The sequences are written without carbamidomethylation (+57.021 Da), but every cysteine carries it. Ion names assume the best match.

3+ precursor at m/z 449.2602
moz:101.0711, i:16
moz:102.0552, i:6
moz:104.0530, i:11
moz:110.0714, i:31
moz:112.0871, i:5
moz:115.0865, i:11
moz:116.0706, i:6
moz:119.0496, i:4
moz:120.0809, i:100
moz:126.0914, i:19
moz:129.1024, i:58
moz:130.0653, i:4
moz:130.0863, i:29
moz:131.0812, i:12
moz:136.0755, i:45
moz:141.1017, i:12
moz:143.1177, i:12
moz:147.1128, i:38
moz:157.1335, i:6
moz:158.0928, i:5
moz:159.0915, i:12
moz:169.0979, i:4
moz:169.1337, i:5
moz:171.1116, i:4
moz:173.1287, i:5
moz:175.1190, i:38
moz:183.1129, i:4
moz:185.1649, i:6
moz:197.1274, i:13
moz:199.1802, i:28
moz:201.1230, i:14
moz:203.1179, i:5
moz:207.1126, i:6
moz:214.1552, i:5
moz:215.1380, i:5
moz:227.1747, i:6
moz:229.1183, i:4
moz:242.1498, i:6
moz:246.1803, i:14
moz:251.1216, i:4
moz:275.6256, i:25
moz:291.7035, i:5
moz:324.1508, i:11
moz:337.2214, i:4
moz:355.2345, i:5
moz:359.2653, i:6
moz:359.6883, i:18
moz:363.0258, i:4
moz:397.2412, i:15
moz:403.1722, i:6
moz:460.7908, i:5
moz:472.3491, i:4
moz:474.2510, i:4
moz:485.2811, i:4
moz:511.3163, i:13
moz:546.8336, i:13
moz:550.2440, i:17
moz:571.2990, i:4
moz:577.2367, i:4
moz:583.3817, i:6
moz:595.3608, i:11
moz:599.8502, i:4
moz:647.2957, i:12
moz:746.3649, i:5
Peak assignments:
mz,ion
147.1128,y1 +K
246.1803,y2 +V
359.2653,y3 +L
472.3491,y4 +I
599.8502,y10(2+)
550.2440,b4
275.6256,b4(2+)
647.2957,b5 +P
324.1508,b5(2+)
746.3649,b6 +V
129.1024,y1-H2O
130.0863,y1-NH3
583.3817,y5-NH3
251.1216,a2
355.2345,internal-QIL
403.1722,internal-MRD
101.0711,imm Q
104.0530,imm M
112.0871,imm R-NH3
120.0809,imm F
Best hit: FMRDPVQILVK, almost certain
Molecular formula: C62H104N16O15S
Theoretical neutral mass: 1344.7588 Da
Mass error: -0.0 ppm
Share of listed intensity explained: 46%
Backbone bonds with an ion: 8 of 10
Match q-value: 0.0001
Stretches of unproven order: M2-D4

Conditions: The sample comes from Phaeocystis antarctica. Protease used: trypsin. Instrument of acquisition: Q Exactive.